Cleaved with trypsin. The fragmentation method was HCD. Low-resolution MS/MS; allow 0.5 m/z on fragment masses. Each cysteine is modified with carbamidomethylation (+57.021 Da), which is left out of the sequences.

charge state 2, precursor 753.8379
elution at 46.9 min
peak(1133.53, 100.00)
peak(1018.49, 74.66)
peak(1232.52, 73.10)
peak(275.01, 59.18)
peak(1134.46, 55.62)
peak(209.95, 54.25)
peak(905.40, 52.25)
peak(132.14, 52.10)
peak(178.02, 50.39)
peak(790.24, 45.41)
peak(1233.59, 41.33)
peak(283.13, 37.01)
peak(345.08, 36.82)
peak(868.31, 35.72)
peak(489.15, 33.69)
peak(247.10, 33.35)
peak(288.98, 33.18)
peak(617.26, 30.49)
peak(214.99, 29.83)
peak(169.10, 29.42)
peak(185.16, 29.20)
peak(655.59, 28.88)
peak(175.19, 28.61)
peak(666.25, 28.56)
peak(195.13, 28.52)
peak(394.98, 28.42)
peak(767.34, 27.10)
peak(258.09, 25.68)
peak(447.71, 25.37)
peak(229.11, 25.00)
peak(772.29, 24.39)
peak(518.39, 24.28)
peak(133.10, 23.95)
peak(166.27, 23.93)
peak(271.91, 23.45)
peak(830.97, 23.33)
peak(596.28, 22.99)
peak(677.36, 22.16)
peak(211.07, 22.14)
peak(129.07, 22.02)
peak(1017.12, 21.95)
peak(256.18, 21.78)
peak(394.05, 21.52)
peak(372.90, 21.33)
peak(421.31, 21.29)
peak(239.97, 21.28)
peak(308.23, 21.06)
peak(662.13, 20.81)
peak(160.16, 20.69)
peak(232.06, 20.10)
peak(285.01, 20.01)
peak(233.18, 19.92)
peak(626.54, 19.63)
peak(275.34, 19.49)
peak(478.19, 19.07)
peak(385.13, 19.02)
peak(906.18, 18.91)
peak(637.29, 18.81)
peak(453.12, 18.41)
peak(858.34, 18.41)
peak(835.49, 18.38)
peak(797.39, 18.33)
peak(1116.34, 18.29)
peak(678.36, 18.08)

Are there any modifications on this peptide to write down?
No modifications to list.

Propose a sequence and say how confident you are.
NCVDIDECLVNR (high)

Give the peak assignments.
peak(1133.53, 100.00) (y9)
peak(1018.49, 74.66) (y8)
peak(1232.52, 73.10) (y10)
peak(275.01, 59.18) (b2)
peak(1134.46, 55.62) (y9 iso1)
peak(209.95, 54.25) (?)
peak(905.40, 52.25) (y7)
peak(132.14, 52.10) (?)
peak(178.02, 50.39) (?)
peak(790.24, 45.41) (y6)
peak(1233.59, 41.33) (y10 iso1)
peak(283.13, 37.01) (?)
peak(345.08, 36.82) (?)
peak(868.31, 35.72) (?)
peak(489.15, 33.69) (b4)
peak(247.10, 33.35) (a2)
peak(288.98, 33.18) (y2)
peak(617.26, 30.49) (y10^2)
peak(214.99, 29.83) (?)
peak(169.10, 29.42) (?)
peak(185.16, 29.20) (?)
peak(655.59, 28.88) (?)
peak(175.19, 28.61) (y1)
peak(666.25, 28.56) (?)
peak(195.13, 28.52) (?)
peak(394.98, 28.42) (?)
peak(767.34, 27.10) (?)
peak(258.09, 25.68) (b2-17)
peak(447.71, 25.37) (?)
peak(229.11, 25.00) (?)
peak(772.29, 24.39) (?)
peak(518.39, 24.28) (?)
peak(133.10, 23.95) (?)
peak(166.27, 23.93) (?)
peak(271.91, 23.45) (?)
peak(830.97, 23.33) (?)
peak(596.28, 22.99) (?)
peak(677.36, 22.16) (?)
peak(211.07, 22.14) (?)
peak(129.07, 22.02) (?)
peak(1017.12, 21.95) (?)
peak(256.18, 21.78) (?)
peak(394.05, 21.52) (?)
peak(372.90, 21.33) (?)
peak(421.31, 21.29) (?)
peak(239.97, 21.28) (?)
peak(308.23, 21.06) (?)
peak(662.13, 20.81) (?)
peak(160.16, 20.69) (?)
peak(232.06, 20.10) (?)
peak(285.01, 20.01) (?)
peak(233.18, 19.92) (?)
peak(626.54, 19.63) (?)
peak(275.34, 19.49) (?)
peak(478.19, 19.07) (?)
peak(385.13, 19.02) (?)
peak(906.18, 18.91) (?)
peak(637.29, 18.81) (?)
peak(453.12, 18.41) (y7^2)
peak(858.34, 18.41) (?)
peak(835.49, 18.38) (?)
peak(797.39, 18.33) (?)
peak(1116.34, 18.29) (?)
peak(678.36, 18.08) (?)

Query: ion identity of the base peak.
m/z 1133.53 is y9: the last 9 residues (DIDECLVNR), charge 1+.

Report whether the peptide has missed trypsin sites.
Zero missed sites.

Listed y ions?
y1, y2, y6, y7, y8, y9 and y10.